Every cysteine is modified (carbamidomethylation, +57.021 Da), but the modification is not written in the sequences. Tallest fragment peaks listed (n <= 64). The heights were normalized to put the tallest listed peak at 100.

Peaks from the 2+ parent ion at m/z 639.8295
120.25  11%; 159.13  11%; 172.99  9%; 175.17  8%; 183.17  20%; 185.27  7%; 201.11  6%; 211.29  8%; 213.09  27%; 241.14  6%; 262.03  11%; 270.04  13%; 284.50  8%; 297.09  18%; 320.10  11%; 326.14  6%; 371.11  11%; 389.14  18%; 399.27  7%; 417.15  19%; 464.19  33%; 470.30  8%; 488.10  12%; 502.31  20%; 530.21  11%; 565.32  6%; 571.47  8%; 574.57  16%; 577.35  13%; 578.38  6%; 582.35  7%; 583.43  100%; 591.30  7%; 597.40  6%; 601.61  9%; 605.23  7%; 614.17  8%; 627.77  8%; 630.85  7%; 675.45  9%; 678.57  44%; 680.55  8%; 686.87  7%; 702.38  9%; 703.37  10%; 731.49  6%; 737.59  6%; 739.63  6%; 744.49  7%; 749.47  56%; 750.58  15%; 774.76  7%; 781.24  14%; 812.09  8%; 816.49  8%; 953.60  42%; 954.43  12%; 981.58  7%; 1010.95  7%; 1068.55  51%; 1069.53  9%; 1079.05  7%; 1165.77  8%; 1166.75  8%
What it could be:
1. LPDGFATIAMSR (secure)
Elemental formula: C56H91N15O17S | Theoretical neutral mass: 1277.6438 Da | Precursor mass error: +0.5 ppm | Share of listed intensity explained: 57% | Cleavages seen: 9 of 11 | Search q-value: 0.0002 | Organism: Methylorubrum extorquens | Precursor neutral mass: 1277.644 Da | Residues the ladder does not order: G4-F5, A9-M10
Annotation: y11++ 583.43; y7 749.47; y10 1068.55; y6 678.57; y9 953.60; y4 464.19; a5 502.31; a2 183.17; y7 13C 750.58; y5 577.35; y9 13C 954.43; y2 262.03; b5 530.21; F immonium 120.25; b7 702.38; y10 13C 1069.53; y11 1165.77; b2 211.29; y1 175.17; y11 13C 1166.75; parent-H2O++ 630.85; b3 326.14; y7-H2O 731.49; y5 13C 578.38

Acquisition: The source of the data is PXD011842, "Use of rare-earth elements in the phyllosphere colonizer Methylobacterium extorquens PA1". The sample derives from Methylorubrum extorquens PA1. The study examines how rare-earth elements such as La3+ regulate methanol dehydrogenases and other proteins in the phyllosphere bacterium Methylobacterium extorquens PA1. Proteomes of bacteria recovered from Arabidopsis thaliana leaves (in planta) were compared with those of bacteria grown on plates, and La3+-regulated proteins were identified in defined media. The sample: strain: PA1; material: bacterial cells. Digestion enzyme: trypsin. Spectra from Orbitrap Fusion, fragmentation method HCD. Fragment masses are of low resolution, good to about 0.5 m/z.